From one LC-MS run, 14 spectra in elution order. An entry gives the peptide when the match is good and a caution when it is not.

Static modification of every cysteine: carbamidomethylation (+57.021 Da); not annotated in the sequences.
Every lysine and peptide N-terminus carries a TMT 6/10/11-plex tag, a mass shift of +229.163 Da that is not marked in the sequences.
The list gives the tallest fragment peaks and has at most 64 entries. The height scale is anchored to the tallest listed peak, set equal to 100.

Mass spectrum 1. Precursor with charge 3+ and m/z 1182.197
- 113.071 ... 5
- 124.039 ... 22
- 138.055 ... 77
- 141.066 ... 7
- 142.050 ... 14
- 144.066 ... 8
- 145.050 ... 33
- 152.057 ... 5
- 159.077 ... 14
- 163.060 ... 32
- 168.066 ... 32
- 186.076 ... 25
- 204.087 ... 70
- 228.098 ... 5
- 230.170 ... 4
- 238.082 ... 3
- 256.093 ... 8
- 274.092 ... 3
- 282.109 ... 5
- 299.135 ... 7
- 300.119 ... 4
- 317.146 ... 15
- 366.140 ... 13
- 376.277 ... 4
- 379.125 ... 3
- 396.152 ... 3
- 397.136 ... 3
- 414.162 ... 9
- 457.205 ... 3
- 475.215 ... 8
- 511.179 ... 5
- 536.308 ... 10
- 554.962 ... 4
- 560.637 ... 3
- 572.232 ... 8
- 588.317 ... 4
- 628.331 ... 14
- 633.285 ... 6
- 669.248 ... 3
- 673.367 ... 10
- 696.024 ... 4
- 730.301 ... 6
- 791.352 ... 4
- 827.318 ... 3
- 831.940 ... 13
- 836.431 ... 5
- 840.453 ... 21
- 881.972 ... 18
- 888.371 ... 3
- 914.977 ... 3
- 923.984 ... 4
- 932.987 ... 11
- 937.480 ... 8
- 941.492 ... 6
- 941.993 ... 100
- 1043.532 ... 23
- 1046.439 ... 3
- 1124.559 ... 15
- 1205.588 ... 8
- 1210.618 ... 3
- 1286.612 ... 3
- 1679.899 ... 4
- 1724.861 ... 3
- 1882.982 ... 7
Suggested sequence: ASQNITYHCK carrying about 1865 Da of N-glycan of unsettled composition (strong)
Peaks accounted for: 376.28 y1, 536.31 y2, 673.37 y3, 836.43 y4, 937.48 y5, 1286.61 b9-H2O, 138.06 ox HexNAc fragment, 144.07 ox HexNAc fragment, 168.07 ox HexNAc-2H2O, 186.08 ox HexNAc-H2O, 204.09 ox HexNAc, 366.14 ox HexHexNAc, 560.64 Y0+++, 628.33 Y1+++, 696.02 Y2+++, 840.45 Y0++, 941.99 Y1++, 1043.53 Y2++, 1124.56 Y3++, 1205.59 Y4++, 1679.90 Y0, 1882.98 Y1, 230.17 tag ion

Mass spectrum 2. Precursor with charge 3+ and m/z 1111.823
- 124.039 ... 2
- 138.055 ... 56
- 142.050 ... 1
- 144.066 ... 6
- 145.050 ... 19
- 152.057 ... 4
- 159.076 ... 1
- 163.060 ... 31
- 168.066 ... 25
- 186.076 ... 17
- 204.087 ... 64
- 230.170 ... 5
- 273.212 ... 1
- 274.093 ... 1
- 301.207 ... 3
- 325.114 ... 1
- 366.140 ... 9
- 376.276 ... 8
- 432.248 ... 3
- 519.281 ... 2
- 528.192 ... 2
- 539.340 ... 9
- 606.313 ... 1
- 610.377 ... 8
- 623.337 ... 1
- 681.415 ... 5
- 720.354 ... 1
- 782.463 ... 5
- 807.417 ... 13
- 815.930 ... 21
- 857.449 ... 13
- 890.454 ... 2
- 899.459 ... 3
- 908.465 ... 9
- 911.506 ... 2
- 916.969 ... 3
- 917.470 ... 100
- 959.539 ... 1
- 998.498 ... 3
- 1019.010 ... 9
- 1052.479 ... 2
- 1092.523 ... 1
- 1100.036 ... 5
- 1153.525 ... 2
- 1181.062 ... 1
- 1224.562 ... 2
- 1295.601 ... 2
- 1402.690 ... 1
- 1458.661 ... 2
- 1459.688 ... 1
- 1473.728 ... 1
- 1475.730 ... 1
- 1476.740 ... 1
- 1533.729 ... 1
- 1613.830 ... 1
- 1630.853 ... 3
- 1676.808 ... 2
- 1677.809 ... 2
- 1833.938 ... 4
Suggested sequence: AMSSN[Glycan:HexNAc2Hex8]ETAAYK (strong)
Protein match: Dolichyl-diphosphooligosaccharide--protein glycosyltransferase subunit STT3B (Stt3b, Q3TDQ1) | Residues whose order the peaks leave open: none
Peaks accounted for: 376.28 y1, 539.34 y2, 610.38 y3, 681.42 y4, 782.46 y5, 911.51 y6, 301.21 b1, 432.25 b2, 519.28 b3, 606.31 b4, 720.35 b5, 1092.52 b9, 273.21 a1, 138.06 ox HexNAc fragment, 144.07 ox HexNAc fragment, 168.07 ox HexNAc-2H2O, 186.08 ox HexNAc-H2O, 204.09 ox HexNAc, 366.14 ox HexHexNAc, 528.19 ox Hex2HexNAc, 815.93 Y0++, 917.47 Y1++, 1019.01 Y2++, 1100.04 Y3++, 1181.06 Y4++, 1630.85 Y0, 1833.94 Y1, 230.17 tag ion

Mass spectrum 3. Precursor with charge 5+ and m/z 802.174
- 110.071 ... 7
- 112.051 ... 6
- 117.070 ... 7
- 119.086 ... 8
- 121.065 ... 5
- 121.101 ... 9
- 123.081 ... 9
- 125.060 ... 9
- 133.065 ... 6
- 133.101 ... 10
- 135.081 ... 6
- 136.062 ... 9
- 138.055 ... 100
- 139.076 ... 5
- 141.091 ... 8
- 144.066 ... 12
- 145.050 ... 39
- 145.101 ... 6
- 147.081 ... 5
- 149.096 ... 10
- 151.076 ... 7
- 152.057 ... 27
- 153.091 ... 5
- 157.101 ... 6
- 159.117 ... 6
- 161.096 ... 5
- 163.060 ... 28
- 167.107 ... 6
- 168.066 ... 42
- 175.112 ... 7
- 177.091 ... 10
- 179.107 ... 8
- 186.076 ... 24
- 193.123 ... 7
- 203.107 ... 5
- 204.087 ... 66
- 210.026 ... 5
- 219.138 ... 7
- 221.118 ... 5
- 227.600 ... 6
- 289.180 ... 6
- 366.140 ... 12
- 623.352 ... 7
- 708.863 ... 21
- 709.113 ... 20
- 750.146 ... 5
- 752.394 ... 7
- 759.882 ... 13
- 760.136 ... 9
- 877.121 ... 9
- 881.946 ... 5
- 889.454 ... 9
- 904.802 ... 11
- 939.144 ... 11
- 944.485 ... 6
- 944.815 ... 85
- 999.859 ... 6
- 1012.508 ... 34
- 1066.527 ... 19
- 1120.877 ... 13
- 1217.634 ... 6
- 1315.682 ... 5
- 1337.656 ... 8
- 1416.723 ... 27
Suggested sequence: unidentified

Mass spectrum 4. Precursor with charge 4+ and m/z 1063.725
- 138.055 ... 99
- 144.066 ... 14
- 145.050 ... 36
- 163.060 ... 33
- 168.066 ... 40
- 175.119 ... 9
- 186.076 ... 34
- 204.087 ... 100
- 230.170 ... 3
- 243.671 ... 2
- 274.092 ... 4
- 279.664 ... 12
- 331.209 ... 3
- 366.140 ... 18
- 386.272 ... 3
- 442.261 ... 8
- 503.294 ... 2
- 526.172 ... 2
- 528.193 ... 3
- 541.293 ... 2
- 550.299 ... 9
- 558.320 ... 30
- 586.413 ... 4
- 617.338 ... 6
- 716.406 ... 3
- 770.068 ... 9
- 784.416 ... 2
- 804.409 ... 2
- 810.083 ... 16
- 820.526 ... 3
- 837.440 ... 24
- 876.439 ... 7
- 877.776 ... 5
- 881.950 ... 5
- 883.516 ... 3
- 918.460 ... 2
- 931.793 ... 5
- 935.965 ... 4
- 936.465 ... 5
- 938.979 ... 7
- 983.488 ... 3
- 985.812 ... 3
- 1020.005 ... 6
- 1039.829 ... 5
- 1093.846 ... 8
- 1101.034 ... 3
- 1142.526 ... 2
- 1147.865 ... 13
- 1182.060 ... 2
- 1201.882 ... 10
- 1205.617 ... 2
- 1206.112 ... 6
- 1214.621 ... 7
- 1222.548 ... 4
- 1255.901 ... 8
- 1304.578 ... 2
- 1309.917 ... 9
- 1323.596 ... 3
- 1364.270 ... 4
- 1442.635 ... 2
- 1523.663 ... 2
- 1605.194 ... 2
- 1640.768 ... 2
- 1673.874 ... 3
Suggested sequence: RGDPELNDTDRIYYLR carrying about 2027 Da of N-glycan of unsettled composition (strong)
Peaks accounted for: 175.12 y1, 883.52 y6, 442.26 y6++, 550.30 y8++, 1214.62 y9, 386.27 b1, 558.32 b3, 279.66 b3++, 784.42 b5, 541.29 b3-NH3, 138.06 ox HexNAc fragment, 144.07 ox HexNAc fragment, 168.07 ox HexNAc-2H2O, 186.08 ox HexNAc-H2O, 204.09 ox HexNAc, 366.14 ox HexHexNAc, 528.19 ox Hex2HexNAc, 810.08 Y1+++, 877.78 Y2+++, 931.79 Y3+++, 985.81 Y4+++, 1039.83 Y5+++, 230.17 tag ion

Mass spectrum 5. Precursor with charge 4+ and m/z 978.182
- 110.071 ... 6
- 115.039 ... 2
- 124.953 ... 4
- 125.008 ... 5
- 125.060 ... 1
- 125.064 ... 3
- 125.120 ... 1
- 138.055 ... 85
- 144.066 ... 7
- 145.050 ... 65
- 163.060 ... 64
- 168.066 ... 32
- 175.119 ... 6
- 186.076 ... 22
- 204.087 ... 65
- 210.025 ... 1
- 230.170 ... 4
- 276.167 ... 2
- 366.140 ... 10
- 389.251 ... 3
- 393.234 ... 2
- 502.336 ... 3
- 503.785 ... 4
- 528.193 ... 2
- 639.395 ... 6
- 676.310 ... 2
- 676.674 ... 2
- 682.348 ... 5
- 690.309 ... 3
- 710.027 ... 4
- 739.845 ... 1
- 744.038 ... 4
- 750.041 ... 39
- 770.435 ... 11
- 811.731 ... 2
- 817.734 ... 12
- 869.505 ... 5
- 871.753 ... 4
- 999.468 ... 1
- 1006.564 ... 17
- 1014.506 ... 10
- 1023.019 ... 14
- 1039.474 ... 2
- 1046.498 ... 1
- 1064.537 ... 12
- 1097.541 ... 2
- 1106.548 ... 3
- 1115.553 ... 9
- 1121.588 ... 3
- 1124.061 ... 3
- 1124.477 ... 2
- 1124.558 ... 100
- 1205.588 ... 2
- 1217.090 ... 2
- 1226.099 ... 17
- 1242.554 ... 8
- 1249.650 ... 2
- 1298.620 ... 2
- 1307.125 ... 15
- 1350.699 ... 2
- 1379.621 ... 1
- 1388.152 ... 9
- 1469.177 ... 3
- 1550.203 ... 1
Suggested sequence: YGNMTQDHVMHLLTR, glycosylated (about 1865 Da of glycan, composition uncertain) (strong)
Peaks accounted for: 175.12 y1, 276.17 y2, 389.25 y3, 502.34 y4, 639.40 y5, 770.44 y6, 869.51 y7, 1006.56 y8, 503.79 y8++, 1121.59 y9, 1249.65 y10, 1350.70 y11, 393.23 b1, 1039.47 b7, 138.06 ox HexNAc fragment, 144.07 ox HexNAc fragment, 168.07 ox HexNAc-2H2O, 186.08 ox HexNAc-H2O, 204.09 ox HexNAc, 366.14 ox HexHexNAc, 528.19 ox Hex2HexNAc, 682.35 Y0+++, 750.04 Y1+++, 817.73 Y2+++, 871.75 Y3+++, 1023.02 Y0++, 1124.56 Y1++, 1226.10 Y2++, 1307.13 Y3++, 1388.15 Y4++, 1469.18 Y5++, 110.07 immonium H, 230.17 tag ion

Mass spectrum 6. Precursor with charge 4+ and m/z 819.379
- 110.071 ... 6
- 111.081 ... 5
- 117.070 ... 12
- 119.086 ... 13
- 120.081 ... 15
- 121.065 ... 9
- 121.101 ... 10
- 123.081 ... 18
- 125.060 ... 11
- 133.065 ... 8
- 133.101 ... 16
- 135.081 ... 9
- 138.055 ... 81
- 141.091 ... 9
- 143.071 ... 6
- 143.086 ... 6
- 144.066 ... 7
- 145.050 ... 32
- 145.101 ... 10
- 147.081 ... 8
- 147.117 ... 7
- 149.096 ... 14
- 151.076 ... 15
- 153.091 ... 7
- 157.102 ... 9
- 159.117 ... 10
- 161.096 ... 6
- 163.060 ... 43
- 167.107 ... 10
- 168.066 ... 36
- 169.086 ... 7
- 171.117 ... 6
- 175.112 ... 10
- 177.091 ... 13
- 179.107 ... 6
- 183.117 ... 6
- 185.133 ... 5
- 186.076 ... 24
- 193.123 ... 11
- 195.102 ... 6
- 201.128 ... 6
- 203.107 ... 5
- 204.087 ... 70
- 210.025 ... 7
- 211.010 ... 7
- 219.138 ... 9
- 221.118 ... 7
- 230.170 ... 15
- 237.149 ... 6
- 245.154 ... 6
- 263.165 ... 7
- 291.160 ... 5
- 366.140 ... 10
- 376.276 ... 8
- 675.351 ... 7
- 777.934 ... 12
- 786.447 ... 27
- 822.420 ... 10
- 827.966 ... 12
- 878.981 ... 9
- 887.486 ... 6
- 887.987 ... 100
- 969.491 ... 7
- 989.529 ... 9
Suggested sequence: SAEGTFFINK plus an N-glycan near 1703 Da; its composition is open (strong)
Peaks accounted for: 376.28 y1, 675.35 b5, 822.42 b6, 969.49 b7, 237.15 y2-NH3++, 138.06 ox HexNAc fragment, 144.07 ox HexNAc fragment, 168.07 ox HexNAc-2H2O, 186.08 ox HexNAc-H2O, 204.09 ox HexNAc, 366.14 ox HexHexNAc, 786.45 Y0++, 887.99 Y1++, 989.53 Y2++, 120.08 immonium F, 230.17 tag ion

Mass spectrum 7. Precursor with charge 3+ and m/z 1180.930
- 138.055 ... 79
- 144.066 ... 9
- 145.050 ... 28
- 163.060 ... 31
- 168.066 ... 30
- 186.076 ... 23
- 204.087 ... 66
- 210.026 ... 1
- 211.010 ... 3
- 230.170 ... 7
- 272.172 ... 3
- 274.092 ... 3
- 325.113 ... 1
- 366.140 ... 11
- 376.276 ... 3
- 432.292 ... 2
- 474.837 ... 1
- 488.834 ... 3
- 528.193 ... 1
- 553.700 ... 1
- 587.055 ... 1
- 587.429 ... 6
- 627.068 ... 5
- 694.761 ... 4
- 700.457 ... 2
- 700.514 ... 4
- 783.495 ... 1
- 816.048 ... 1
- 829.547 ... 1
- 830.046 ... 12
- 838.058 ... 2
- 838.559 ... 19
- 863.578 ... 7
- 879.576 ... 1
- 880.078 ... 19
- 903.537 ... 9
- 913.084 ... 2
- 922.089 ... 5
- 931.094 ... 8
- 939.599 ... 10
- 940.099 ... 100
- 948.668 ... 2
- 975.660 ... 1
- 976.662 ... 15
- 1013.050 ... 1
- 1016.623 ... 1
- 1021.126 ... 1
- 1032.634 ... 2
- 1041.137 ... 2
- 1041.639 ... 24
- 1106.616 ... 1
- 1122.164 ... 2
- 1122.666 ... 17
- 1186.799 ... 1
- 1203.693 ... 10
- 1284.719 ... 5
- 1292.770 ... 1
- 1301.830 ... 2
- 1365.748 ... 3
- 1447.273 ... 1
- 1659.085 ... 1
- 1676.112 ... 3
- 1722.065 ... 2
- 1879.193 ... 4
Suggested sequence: KIYIPLNK plus an N-glycan near 1865 Da; its composition is open (strong)
Peaks accounted for: 376.28 y1, 700.46 y4, 587.43 b1, 700.51 b2, 863.58 b3, 432.29 b3++, 976.66 b4, 488.83 b4++, 1186.80 b6, 948.67 a4, 138.06 ox HexNAc fragment, 144.07 ox HexNAc fragment, 168.07 ox HexNAc-2H2O, 186.08 ox HexNAc-H2O, 204.09 ox HexNAc, 366.14 ox HexHexNAc, 528.19 ox Hex2HexNAc, 627.07 Y1+++, 694.76 Y2+++, 838.56 Y0++, 940.10 Y1++, 1041.64 Y2++, 1122.67 Y3++, 1203.69 Y4++, 1284.72 Y5++, 1676.11 Y0, 1879.19 Y1, 230.17 tag ion

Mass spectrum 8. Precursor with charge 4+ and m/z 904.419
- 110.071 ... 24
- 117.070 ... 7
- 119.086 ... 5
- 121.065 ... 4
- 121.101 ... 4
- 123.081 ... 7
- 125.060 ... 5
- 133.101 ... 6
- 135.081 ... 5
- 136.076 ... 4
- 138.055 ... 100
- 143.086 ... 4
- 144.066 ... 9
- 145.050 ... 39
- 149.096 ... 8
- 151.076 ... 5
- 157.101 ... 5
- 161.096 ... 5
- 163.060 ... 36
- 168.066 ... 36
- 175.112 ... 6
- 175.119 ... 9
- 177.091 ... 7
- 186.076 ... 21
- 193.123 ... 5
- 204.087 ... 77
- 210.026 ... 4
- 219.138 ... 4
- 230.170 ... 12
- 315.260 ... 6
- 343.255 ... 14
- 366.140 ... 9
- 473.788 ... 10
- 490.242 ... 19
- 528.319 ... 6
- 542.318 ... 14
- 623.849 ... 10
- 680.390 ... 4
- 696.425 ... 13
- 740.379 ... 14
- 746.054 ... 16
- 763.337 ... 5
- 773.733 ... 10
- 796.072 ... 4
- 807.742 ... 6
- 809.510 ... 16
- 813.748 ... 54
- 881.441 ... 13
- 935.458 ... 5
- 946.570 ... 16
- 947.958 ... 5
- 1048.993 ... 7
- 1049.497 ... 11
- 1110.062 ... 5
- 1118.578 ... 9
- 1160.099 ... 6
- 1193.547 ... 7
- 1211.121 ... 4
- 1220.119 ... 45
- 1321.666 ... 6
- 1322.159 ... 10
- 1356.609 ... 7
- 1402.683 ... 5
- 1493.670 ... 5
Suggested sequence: LPQQIHHYLNASDWER, glycosylated (about 1379 Da of glycan, composition uncertain) (strong)
Peaks accounted for: 175.12 y1, 490.24 y3, 763.34 y6, 343.26 b1, 696.43 b4, 809.51 b5, 946.57 b6, 473.79 b6++, 542.32 b7++, 623.85 b8++, 680.39 b9++, 315.26 a1, 138.06 ox HexNAc fragment, 144.07 ox HexNAc fragment, 168.07 ox HexNAc-2H2O, 186.08 ox HexNAc-H2O, 204.09 ox HexNAc, 366.14 ox HexHexNAc, 746.05 Y0+++, 813.75 Y1+++, 881.44 Y2+++, 935.46 Y3+++, 1118.58 Y0++, 1220.12 Y1++, 1321.67 Y2++, 1402.68 Y3++, 110.07 immonium H, 136.08 immonium Y, 230.17 tag ion, 1322.16 Y2++ 13C

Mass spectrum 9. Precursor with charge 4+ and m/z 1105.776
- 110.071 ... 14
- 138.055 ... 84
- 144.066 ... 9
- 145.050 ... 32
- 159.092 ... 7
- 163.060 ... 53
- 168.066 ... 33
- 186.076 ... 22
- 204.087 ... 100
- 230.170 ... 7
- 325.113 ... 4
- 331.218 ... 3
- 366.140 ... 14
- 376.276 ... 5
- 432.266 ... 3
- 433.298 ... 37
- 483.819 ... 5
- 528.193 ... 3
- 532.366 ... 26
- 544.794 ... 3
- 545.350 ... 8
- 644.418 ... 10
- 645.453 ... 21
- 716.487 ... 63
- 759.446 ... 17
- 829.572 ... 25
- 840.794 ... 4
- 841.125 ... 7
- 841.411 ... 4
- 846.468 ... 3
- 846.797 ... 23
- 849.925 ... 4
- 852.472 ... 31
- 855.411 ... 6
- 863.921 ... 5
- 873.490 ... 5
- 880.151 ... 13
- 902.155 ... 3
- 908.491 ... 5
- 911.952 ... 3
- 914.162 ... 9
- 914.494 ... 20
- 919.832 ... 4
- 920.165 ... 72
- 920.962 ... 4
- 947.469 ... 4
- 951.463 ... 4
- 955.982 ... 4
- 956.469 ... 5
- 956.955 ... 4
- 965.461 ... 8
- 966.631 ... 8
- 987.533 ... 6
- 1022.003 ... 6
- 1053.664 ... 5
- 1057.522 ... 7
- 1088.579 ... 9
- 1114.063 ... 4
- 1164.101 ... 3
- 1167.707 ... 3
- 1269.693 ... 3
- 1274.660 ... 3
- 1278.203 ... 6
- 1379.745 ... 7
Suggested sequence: TTLVDNNTWNNSHIALVGK with an N-glycan of about 1865 Da, composition not settled (strong)
Peaks accounted for: 376.28 y1, 433.30 y2, 532.37 y3, 645.45 y4, 716.49 y5, 829.57 y6, 966.63 y7, 483.82 y7++, 1053.66 y8, 1167.71 y9, 331.22 b1, 432.27 b2, 545.35 b3, 644.42 b4, 759.45 b5, 873.49 b6, 987.53 b7, 1088.58 b8, 1274.66 b9, 863.92 b13++, 955.98 b15++, 855.41 b13-NH3++, 911.95 b14-NH3++, 947.47 b15-NH3++, 138.06 ox HexNAc fragment, 144.07 ox HexNAc fragment, 168.07 ox HexNAc-2H2O, 186.08 ox HexNAc-H2O, 204.09 ox HexNAc, 366.14 ox HexHexNAc, 528.19 ox Hex2HexNAc, 852.47 Y0+++, 920.17 Y1+++, 1278.20 Y0++, 1379.75 Y1++, 110.07 immonium H, 159.09 immonium W, 230.17 tag ion

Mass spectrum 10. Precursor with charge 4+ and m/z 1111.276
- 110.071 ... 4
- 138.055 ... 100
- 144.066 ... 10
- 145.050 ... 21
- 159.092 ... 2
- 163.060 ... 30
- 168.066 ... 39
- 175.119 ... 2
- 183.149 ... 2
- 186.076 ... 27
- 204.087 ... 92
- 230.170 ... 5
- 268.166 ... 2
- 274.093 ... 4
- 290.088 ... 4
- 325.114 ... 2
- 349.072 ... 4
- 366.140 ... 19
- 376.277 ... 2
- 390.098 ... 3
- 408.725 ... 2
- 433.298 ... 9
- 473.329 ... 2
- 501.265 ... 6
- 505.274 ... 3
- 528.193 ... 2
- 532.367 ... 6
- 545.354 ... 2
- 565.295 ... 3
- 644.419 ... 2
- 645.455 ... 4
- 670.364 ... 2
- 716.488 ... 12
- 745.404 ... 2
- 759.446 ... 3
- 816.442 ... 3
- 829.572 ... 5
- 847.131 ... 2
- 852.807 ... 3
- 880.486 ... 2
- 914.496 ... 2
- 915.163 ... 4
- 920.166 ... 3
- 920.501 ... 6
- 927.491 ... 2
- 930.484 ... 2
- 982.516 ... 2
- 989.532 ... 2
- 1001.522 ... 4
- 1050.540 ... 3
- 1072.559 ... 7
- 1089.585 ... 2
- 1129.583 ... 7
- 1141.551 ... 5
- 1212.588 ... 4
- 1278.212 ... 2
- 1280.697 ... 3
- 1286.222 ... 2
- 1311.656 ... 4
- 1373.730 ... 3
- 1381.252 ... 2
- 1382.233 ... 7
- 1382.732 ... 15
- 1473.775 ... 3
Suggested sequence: VTNSNANAAGPLIVAGYNVSGSVR, glycosylated (about 1882 Da of glycan, composition uncertain) (strong)
Peaks accounted for: 175.12 y1, 505.27 y5, 745.40 b5, 816.44 b6, 930.48 b7, 1001.52 b8, 1072.56 b9, 1129.58 b10, 138.06 ox HexNAc fragment, 144.07 ox HexNAc fragment, 168.07 ox HexNAc-2H2O, 186.08 ox HexNAc-H2O, 204.09 ox HexNAc, 274.09 ox NeuAc-H2O, 366.14 ox HexHexNAc, 528.19 ox Hex2HexNAc, 1280.70 Y0++, 1382.23 Y1++, 268.17 internal-GPL, 230.17 tag ion, 1382.73 Y1++ 13C

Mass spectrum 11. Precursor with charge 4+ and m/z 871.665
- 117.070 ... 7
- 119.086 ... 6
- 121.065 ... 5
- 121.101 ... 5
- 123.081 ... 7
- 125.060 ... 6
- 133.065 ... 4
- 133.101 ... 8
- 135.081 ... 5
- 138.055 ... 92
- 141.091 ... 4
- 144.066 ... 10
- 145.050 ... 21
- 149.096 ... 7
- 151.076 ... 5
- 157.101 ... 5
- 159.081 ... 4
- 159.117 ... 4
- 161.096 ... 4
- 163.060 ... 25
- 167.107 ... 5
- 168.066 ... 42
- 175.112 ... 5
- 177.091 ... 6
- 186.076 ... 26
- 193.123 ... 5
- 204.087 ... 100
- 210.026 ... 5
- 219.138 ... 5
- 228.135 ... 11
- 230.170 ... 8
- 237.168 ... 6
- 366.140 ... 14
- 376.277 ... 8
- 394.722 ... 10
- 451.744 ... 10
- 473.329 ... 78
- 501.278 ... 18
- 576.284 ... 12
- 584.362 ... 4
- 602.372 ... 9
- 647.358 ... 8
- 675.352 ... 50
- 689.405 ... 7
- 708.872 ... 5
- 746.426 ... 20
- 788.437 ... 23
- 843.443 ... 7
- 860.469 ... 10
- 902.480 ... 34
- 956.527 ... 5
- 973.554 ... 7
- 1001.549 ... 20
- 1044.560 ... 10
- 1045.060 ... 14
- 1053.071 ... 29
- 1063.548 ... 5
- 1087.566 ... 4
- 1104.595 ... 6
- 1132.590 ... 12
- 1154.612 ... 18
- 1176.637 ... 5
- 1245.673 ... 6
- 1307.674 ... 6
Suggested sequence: DSSGVINVMLNGSEPK plus an N-glycan near 1379 Da; its composition is open (strong)
Peaks accounted for: 376.28 y1, 473.33 y2, 237.17 y2++, 602.37 y3, 689.41 y4, 746.43 y5, 860.47 y6, 973.55 y7, 1104.60 y8, 576.28 b4, 675.35 b5, 788.44 b6, 902.48 b7, 1001.55 b8, 1132.59 b9, 1245.67 b10, 584.36 y3-H2O, 843.44 y6-NH3, 956.53 y7-NH3, 1087.57 y8-NH3, 647.36 a5, 138.06 ox HexNAc fragment, 144.07 ox HexNAc fragment, 168.07 ox HexNAc-2H2O, 186.08 ox HexNAc-H2O, 204.09 ox HexNAc, 366.14 ox HexHexNAc, 1053.07 Y0++, 1154.61 Y1++, 228.14 internal-IN, 230.17 tag ion

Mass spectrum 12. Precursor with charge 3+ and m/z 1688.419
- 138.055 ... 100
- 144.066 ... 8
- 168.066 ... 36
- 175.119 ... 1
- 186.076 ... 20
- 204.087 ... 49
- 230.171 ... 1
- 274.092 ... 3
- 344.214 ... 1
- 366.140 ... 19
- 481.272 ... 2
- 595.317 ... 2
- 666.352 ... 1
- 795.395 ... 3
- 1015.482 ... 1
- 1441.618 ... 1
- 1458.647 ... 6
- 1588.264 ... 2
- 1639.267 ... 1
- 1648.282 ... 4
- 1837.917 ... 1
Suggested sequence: no confident match

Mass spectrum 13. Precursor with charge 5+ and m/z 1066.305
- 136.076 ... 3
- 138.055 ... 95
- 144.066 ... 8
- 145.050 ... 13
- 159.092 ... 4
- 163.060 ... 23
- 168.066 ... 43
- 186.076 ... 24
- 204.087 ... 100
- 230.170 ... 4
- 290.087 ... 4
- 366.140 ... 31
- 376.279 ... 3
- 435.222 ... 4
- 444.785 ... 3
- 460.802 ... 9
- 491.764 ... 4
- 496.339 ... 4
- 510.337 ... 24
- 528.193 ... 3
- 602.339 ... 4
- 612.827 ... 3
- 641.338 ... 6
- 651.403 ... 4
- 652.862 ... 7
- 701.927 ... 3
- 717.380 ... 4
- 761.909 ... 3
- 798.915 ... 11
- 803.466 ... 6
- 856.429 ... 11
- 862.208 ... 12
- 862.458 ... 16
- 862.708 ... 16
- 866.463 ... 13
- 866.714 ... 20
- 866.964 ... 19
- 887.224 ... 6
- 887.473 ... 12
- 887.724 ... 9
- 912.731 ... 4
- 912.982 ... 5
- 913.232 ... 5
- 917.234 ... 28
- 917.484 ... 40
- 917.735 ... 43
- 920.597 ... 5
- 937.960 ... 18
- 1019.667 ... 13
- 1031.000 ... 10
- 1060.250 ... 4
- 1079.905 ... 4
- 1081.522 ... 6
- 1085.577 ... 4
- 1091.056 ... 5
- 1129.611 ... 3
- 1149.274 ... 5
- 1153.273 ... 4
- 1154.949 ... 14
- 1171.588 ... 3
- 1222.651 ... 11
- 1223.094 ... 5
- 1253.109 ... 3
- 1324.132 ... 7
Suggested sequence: VKAYVPN[Glycan:HexNAc2Hex9]ATWYDYETGEELGWRK (strong)
Protein match: Sucrase-isomaltase, intestinal (Mgam, A0A571BF69) | Residues whose order the peaks leave open: V1-Y4, P6-A8, G16-E18, L19-R22
Peaks accounted for: 376.28 y1, 444.79 y5++, 602.34 y8++, 652.86 y9++, 717.38 y10++, 798.92 y11++, 856.43 y12++, 937.96 y13++, 1031.00 y14++, 1081.52 y15++, 920.60 b4, 460.80 b4++, 1019.67 b5, 510.34 b5++, 651.40 b8++, 701.93 b9++, 1129.61 y7-NH3, 138.06 ox HexNAc fragment, 144.07 ox HexNAc fragment, 168.07 ox HexNAc-2H2O, 186.08 ox HexNAc-H2O, 204.09 ox HexNAc, 366.14 ox HexHexNAc, 528.19 ox Hex2HexNAc, 866.46 Y0++++, 917.23 Y1++++, 1154.95 Y0+++, 1222.65 Y1+++, 136.08 immonium Y, 159.09 immonium W, 230.17 tag ion, 866.71 Y0++++ 13C, 866.96 Y0++++ 13C2, 917.48 Y1++++ 13C, 917.74 Y1++++ 13C2

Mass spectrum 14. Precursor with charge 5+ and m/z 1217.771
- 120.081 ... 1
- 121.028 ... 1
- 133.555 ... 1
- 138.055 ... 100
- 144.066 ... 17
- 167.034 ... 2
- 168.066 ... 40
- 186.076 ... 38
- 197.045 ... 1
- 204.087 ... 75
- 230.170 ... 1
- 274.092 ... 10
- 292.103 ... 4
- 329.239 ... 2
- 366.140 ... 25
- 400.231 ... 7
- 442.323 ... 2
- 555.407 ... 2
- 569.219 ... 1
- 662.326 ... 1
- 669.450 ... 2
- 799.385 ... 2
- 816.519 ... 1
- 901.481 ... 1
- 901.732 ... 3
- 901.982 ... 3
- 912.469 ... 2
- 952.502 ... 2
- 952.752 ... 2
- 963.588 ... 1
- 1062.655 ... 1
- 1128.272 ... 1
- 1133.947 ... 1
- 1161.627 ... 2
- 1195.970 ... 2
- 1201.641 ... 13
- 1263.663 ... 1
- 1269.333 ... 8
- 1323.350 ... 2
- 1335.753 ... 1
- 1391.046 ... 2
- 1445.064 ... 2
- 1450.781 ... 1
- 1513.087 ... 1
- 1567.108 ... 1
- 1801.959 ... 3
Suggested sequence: VLINFFVGTDDKN[Glycan:HexNAc7Hex6NeuAc1]STQHIIHFDQPR (strong)
Protein match: Neprilysin (Mme, Q61391) | Residues whose order the peaks leave open: G8-D10, K12-I18, F21-D22, Q23-R25
Peaks accounted for: 400.23 y3, 662.33 y5, 799.39 y6, 912.47 y7, 329.24 b1, 442.32 b2, 555.41 b3, 669.45 b4, 816.52 b5, 963.59 b6, 1062.66 b7, 1335.75 b10, 1450.78 b11, 138.06 ox HexNAc fragment, 144.07 ox HexNAc fragment, 168.07 ox HexNAc-2H2O, 186.08 ox HexNAc-H2O, 204.09 ox HexNAc, 274.09 ox NeuAc-H2O, 292.10 ox NeuAc, 366.14 ox HexHexNAc, 901.48 Y1++++, 1133.95 Y0+++, 1201.64 Y1+++, 1269.33 Y2+++, 1323.35 Y3+++, 1801.96 Y1++, 120.08 immonium F, 230.17 tag ion, 901.73 Y1++++ 13C, 901.98 Y1++++ 13C2

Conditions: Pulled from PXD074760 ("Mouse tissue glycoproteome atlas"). Sample: Mus musculus. Sample conditions: strain: C57BL/6N; material: small intestine; extract: glycopeptide enriched (ZIC-HILIC); sex: 5 male and 5 female mice plus pooled reference in one TMT set. Enzymatic digestion was performed using trypsin. Acquisition: HCD on Orbitrap Exploris 240.